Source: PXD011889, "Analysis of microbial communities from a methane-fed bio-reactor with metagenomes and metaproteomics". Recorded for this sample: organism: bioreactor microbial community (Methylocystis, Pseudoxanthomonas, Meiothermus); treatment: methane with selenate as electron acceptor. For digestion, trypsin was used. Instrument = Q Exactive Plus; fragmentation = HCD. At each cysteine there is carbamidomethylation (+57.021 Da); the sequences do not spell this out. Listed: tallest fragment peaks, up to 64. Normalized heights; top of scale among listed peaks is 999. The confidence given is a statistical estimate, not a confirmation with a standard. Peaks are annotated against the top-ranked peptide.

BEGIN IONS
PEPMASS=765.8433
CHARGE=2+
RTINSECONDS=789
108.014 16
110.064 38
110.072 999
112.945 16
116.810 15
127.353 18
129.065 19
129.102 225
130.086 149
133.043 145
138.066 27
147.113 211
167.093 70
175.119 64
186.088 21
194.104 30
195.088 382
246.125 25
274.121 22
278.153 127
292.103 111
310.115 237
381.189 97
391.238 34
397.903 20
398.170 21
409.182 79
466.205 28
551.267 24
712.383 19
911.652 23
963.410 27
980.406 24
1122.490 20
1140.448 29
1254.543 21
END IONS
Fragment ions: 110.072 = immonium H | 129.102 = y(1)-H2O | 130.086 = y(1)-NH3 | 133.043 = immonium C(cam) | 147.113 = y(1) | 167.093 = a(2) | 186.088 = internal-QG | 195.088 = b(2) | 246.125 = internal-CL-CO | 274.121 = internal-CL | 278.153 = y(2) | 292.103 = b(3)-H2O | 310.115 = b(3) | 381.189 = a(4) | 391.238 = y(3) | 398.170 = b(8)(2+) | 409.182 = b(4) | 466.205 = b(5) | 551.267 = y(4) | 1140.448 = b(11)
Best hit: HGDVGSNQGQCLMK
Conf.: 99%
Competing matches: -
PTMs: only the fixed ones; Explained intensity: 88%; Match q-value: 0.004; Protein: Uncharacterized protein (LMG27198_32050, A0A9W6GW64); Neutral mass: 1529.672 Da; Stretches of unproven order: H1-G2, S6-Q8, G9-Q10